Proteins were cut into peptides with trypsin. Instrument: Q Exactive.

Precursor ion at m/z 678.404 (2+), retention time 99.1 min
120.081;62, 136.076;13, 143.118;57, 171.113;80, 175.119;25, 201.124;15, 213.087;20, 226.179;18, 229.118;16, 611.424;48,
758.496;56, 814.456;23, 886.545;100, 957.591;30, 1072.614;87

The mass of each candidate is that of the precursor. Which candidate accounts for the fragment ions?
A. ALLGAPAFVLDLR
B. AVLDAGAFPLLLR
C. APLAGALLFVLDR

Choose B, AVLDAGAFPLLLR. Matches (b and y ions) = 1 for A, 7 for B and 1 for C.

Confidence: 99%
Fragment annotation: 120.081 is immonium F, 143.118 is a2, 171.113 is b2, 175.119 is y1, 201.124 is int. LD-CO, 229.118 is int. LD, 611.424 is y5, 758.496 is y6, 886.545 is y8, 957.591 is y9, 1072.614 is y10